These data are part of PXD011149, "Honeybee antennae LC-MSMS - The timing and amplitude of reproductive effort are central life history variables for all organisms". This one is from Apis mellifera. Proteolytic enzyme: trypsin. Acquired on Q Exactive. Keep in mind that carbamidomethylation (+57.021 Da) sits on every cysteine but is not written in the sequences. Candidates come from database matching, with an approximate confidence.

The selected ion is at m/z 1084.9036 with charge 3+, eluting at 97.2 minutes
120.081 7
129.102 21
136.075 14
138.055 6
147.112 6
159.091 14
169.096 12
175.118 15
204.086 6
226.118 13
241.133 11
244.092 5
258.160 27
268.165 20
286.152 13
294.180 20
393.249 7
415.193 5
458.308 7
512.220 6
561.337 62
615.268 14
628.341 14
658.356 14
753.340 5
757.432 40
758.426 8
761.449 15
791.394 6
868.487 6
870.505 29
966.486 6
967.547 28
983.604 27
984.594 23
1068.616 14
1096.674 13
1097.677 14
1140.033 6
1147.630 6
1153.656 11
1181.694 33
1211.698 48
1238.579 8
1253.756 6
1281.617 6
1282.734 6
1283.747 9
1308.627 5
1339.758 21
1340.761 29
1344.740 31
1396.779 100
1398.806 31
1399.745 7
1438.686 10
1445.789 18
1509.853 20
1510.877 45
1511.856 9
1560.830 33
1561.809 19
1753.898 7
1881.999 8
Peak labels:
mz,ion
147.112,y1
294.180,y2
393.249,y3
561.337,y5
761.449,y7
1147.630,y11
658.356,b6
868.487,b8
967.547,b9
1068.616,b10
1181.694,b11
1344.740,b12
1445.789,b13
1560.830,b14
129.102,y1-18
1281.617,b24-17^2
268.165,internal PAV
120.081,Imm-F
136.075,Imm-Y
Proposed sequence: (+42.01)-SLSTARPLVTIYTDKNESSGDTISLPAVFK (90%)
Calculated monoisotopic mass: 3251.6925 Da
Mass error: -1.1 ppm
Intensity explained: 33%
Protein match: 60S ribosomal protein L4 (LOC408526, A0A7M7MUI0)
Location: 2-31